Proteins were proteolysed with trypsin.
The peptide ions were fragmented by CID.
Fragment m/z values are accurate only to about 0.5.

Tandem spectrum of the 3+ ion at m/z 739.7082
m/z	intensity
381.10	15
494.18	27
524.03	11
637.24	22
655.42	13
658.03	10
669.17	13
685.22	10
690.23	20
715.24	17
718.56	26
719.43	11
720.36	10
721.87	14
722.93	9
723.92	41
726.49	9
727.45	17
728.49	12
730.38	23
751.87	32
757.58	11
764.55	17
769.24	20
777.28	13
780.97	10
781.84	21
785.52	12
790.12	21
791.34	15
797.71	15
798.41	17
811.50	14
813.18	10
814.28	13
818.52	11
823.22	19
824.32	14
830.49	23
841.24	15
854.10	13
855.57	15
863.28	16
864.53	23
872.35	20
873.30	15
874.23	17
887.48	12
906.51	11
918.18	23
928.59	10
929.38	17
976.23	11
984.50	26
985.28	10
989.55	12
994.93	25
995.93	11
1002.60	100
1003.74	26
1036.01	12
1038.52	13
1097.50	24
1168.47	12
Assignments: y10 = 1038.52, y17²⁺ = 872.35, y19²⁺ = 1002.60, b17²⁺ = 906.51, b20²⁺ = 1036.01
Top candidate: NVFLSPM[+15.9949]SISSALAMVFMGAK
Conf.: 60%
Other candidates: NVFLSPMSISSALAM[+15.9949]VFMGAK, 25%; other, 15%
The doubt is over which residue is modified.